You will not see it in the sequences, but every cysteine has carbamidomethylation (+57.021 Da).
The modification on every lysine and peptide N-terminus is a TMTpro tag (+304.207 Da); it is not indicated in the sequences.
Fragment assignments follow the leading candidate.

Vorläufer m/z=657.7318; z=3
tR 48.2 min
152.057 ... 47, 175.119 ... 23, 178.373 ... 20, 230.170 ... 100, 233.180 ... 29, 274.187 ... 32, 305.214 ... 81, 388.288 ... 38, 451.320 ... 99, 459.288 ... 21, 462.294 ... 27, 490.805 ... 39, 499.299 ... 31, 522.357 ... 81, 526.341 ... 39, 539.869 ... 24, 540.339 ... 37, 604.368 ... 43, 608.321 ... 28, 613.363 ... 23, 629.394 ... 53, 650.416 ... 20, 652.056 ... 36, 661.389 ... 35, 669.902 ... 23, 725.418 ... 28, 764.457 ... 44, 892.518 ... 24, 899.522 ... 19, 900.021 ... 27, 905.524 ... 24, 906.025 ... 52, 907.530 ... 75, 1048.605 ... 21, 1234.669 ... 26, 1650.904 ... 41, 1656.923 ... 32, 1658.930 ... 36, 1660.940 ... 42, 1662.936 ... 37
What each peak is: 451.320 y1, 522.357 y2, 650.416 y3, 764.457 y4, 892.518 y5, 1048.605 y7, 1234.669 y9, 462.294 b3^2, 490.805 b4^2, 540.339 b5^2, 604.368 b6^2, 661.389 b7^2, 725.418 b8^2, 652.056 prec-17^3, 305.214 intact tag
Best match: KGEGVQNQAK [0.99]
Calculated mass: 1970.1731 Da | Error: +0.3 ppm | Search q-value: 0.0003 | Species: Mus musculus | Order not shown by the fragments: G2-E3

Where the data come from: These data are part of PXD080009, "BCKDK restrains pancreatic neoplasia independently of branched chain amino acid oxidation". The sample was obtained from Mus musculus. Experimental condition: material: pancreas tissue; extract: phosphopeptide enrichment (Fe-NTA). Enzyme used for proteolysis: trypsin. Spectra from Orbitrap Fusion Lumos, fragmentation method HCD.